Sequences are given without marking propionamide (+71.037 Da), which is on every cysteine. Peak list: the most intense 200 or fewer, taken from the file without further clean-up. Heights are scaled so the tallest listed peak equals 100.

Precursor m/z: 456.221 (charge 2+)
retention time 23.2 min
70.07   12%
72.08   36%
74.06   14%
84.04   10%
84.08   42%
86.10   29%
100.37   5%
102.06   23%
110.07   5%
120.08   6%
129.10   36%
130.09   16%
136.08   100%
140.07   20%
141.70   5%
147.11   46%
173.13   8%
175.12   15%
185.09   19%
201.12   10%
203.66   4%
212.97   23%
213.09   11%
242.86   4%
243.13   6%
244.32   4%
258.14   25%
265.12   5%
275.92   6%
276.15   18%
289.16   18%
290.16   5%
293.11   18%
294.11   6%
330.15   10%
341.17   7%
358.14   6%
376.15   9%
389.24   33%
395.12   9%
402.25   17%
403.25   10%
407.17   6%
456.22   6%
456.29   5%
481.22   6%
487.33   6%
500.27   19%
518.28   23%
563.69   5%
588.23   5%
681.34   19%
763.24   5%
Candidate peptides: {"ETYELEK": "98%"}
PTMs: none
Chemical formula: C40H62N8O16
Monoisotopic mass: 910.4284 Da
Explained intensity: 63%
Bond coverage: 5 of 6
Protein match: Mitochondrial assembly of ribosomal large subunit protein 1 (MALSU1, A0AAF6DM18)
Protein's organism: Bos taurus
Measured neutral mass: 910.427 Da
Order not shown by the fragments: E1-T2
Annotation:
mz,ion
74.06,Imm-T
84.04,Imm-E-H2O
84.08,Imm-K-NH3
86.10,Imm-L/I
102.06,a1
129.10,y1-H2O
130.09,y1-NH3
136.08,Imm-Y
147.11,y1
213.09,b2-H2O
243.13,internal-EL
258.14,y2-H2O
265.12,internal-TY
276.15,y2
293.11,internal-YE
341.17,y5²⁺
376.15,b3-H2O
389.24,y3
456.22,p²⁺
500.27,y4-H2O
518.28,y4
681.34,y5

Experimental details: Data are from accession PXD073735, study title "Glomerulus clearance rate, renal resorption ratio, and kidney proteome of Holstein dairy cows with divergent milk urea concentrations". Sample origin: Bos taurus. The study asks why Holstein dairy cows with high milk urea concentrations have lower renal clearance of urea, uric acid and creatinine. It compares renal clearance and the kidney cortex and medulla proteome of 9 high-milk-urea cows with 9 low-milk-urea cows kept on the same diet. Sample details: strain: German Holstein; material: kidney cortex and medulla; medium: total mixed ration, 15% crude protein. The proteins were cleaved with trypsin. Instrument used: Q Exactive HF.